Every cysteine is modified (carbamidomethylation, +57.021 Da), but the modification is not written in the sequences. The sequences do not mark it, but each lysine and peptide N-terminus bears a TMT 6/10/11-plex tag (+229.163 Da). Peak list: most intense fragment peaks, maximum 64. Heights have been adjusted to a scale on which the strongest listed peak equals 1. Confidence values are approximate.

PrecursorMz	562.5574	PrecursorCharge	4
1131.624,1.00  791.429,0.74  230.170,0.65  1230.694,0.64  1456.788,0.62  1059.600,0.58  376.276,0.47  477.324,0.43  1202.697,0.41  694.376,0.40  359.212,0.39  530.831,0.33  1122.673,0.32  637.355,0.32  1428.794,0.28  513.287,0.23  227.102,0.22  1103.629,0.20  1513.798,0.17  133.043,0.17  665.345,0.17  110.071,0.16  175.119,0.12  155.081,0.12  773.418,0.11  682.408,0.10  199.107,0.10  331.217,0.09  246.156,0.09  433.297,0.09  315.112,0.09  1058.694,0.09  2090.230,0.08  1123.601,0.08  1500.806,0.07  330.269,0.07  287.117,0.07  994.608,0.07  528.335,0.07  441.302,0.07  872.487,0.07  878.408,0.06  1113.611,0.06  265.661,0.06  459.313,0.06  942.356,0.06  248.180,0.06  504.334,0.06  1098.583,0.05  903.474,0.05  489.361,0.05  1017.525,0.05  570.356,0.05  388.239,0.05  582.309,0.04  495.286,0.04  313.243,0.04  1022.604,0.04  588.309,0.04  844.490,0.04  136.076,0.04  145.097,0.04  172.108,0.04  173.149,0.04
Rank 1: EPGCTKVPEPGCTK
Conf.: near certain, 99%
Modifications: only the fixed ones | Elemental formula: C88[13C]12H166N21[15N]3O29S2 | Calculated mass: 2246.2008 Da | Precursor error: -0.1 ppm | Cleavages seen: 9 of 13 | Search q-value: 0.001 | Taxon: Homo sapiens | Measured neutral mass: 2246.200 Da | Stretches of unproven order: P2-G3, C4-K6, P8-E9
Matched peaks:
ion	m/z
Imm-C(cam)	133.043
int. PG	155.081
int. PE-CO	199.107
int. PE	227.102
intact tag	230.170
int. PGC	315.112
a1	331.217
b1	359.212
y1	376.276
y2-H2O	459.313
y2	477.324
b3	513.287
y3	637.355
y4	694.376
y5-H2O	773.418
y5	791.429
int. PGCTKV	872.487
y7	1017.525
y8-H2O	1098.583
a6	1103.629
b6-H2O	1113.611
b6	1131.624
a7	1202.697
b7	1230.694
a9	1428.794
b9	1456.788

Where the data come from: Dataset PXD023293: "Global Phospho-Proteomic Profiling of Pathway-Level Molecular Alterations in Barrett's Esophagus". Organism: Homo sapiens. The sample: material: esophageal biopsy; multiplexed: Barrett's esophagus, paired adjacent normal and non-Barrett's control biopsies. Proteolysis was carried out with trypsin. The spectra were recorded on Q Exactive HF-X. Note that fragments of known charge are reported as if singly charged.